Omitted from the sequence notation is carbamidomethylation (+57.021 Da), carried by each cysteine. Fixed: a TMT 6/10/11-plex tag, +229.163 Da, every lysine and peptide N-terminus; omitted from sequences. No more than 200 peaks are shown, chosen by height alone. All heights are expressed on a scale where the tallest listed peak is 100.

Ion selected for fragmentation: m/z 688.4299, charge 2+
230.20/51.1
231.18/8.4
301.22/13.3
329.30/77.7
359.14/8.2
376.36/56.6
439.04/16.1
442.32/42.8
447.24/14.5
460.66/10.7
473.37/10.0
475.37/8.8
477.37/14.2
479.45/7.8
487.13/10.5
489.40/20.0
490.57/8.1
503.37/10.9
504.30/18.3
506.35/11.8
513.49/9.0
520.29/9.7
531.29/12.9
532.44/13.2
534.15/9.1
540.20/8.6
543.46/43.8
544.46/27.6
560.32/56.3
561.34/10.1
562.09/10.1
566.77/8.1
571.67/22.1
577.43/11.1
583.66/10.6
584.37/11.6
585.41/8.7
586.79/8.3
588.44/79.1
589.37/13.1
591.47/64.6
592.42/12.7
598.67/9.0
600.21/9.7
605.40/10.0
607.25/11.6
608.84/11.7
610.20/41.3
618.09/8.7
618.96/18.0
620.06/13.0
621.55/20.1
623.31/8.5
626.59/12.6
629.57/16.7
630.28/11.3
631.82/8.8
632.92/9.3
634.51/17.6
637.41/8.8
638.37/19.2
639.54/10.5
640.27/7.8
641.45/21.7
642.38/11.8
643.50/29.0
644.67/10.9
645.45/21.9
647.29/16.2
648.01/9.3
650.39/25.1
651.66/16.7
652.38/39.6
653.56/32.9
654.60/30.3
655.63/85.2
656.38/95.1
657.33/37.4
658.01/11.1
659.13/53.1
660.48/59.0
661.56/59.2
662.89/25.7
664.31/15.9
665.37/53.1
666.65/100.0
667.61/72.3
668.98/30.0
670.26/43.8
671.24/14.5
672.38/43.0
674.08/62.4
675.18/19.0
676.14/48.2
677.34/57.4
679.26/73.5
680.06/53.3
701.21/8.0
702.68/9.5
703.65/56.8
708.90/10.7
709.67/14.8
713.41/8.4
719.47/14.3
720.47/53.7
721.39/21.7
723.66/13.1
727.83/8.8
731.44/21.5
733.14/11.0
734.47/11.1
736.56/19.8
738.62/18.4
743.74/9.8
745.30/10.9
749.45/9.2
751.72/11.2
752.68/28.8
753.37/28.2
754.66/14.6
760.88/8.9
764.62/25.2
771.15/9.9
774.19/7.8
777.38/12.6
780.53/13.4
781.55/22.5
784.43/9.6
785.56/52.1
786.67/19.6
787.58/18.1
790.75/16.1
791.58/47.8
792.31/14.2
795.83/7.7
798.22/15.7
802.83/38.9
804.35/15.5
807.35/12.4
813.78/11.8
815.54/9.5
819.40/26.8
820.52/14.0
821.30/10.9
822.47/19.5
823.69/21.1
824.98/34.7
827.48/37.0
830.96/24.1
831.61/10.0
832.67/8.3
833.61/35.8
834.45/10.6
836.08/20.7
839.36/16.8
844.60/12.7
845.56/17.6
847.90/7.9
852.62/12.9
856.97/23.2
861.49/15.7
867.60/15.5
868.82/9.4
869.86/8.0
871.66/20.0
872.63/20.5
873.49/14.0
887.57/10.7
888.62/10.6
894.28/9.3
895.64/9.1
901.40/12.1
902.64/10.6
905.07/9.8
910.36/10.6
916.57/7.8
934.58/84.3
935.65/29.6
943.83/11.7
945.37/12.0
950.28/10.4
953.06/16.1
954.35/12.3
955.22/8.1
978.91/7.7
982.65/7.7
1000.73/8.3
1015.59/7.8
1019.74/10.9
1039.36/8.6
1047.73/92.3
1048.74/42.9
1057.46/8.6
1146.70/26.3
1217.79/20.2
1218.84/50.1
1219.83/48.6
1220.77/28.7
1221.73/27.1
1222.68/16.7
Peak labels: 301.22: a1, 329.30: b1, 376.36: y1, 442.32: b2, 504.30: y2, 543.46: b3, 591.47: y3, 592.42: y3 iso1, 679.26: precursor-H2O++, 720.47: y4, 721.39: y4 iso1, 785.56: b5, 786.67: b5 iso1, 833.61: y5, 834.45: y5 iso1, 872.63: b6, 873.49: b6 iso1, 916.57: y6-H2O, 934.58: y6, 935.65: y6 iso1, 982.65: b7-H2O, 1000.73: b7, 1047.73: y7, 1048.74: y7 iso1
Shortlist:
  VITIESQK - 0.99
Mods: only the fixed ones | Elemental formula: C56[13C]8H112N12[15N]2O18 | Precursor error: -2.6 ppm | Explained intensity: 20% | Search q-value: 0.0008

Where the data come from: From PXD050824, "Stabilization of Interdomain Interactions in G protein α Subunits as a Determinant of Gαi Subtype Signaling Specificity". Sample species: Homo sapiens. The digest was prepared with trypsin. Mass spectrometer: Orbitrap Fusion. Fragmentation method: CID. Low-resolution MS/MS; allow 0.5 m/z on fragment masses.